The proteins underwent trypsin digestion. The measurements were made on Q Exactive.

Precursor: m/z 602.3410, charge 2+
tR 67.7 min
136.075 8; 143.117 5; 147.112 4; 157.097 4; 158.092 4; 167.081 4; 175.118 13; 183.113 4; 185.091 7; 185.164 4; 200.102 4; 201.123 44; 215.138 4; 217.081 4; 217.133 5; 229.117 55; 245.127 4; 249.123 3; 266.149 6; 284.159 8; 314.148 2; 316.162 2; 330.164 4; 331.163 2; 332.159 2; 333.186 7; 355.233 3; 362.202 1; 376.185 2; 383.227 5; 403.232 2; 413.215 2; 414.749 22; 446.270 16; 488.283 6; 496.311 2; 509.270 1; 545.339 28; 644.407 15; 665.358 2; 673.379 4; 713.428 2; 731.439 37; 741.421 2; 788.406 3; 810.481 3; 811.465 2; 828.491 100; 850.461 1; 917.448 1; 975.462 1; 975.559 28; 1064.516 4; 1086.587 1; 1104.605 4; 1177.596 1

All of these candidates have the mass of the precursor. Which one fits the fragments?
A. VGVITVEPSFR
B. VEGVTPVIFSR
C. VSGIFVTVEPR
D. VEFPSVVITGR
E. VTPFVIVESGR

Candidate D: VEFPSVVITGR.

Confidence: 99%
Peaks accounted for: 828.491: y_8, 229.117: b_2, 201.123: a_2, 731.439: y_7, 545.339: y_5, 975.559: y_9, 414.749: y_8²⁺, 446.270: y_4, 644.407: y_6, 175.118: y_1, 284.159: internal PSV, 333.186: y_3, 185.091: internal PS, 488.283: y_9²⁺, 266.149: internal PSV-H2O, 217.133: internal FP-CO, 383.227: internal PSVV, 157.097: internal PS-CO, 1104.605: y_10, 215.138: internal IT, 245.127: internal FP, 158.092: y_1-NH3, 167.081: internal PS-H2O, 810.481: y_8-H2O, 811.465: y_8-NH3, 376.185: b_3, 332.159: internal FPS, 316.162: y_3-NH3, 314.148: internal FPS-H2O, 713.428: y_7-H2O, 496.311: internal PSVVI, 1086.587: y_10-H2O